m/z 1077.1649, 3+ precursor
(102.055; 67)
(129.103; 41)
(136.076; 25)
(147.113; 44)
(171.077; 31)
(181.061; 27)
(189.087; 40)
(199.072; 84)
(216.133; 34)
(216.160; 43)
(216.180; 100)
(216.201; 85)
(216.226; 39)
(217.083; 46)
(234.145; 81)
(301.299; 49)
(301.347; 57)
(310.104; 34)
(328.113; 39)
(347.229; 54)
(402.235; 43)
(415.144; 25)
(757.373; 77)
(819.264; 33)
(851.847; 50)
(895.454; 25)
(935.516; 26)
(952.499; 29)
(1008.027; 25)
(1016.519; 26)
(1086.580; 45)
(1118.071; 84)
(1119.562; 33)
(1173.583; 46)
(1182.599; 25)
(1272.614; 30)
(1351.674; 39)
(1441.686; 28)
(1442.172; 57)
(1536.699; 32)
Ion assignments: 147.113 [y1 +K]; 234.145 [y2 +S]; 347.229 [y3 +I]; 935.516 [y9]; 1351.674 [y15]; 895.454 [y19²⁺]; 1118.071 [y23²⁺]; 217.083 [b2 +ES]; 129.103 [y1-H2O]; 216.133 [y2-H2O]; 1173.583 [y24-NH3²⁺]; 199.072 [b2-H2O]; 328.113 [b3-H2O]; 415.144 [b4-H2O]; 102.055 [a1]; 189.087 [a2]
Candidate: ESESCDCLQGFQLTHSLGGGTGSGM[Oxidation]GTLLISK - 0.90
Modifications: oxidation on M25
Error: -0.3 ppm
Stretches of unproven order: E1-S2, E3-Q9, G10-L13, T14-L17, G18-S23, G24-L29

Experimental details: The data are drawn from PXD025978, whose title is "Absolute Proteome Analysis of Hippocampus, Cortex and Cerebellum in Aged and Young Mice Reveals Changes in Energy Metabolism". This sample is of Mus musculus origin. Sample details: strain: C57BL/10J; extract: SDS lysate, MED FASP LysC and trypsin digest. The digesting enzyme was trypsin. Instrument = Q Exactive HF; fragmentation = HCD.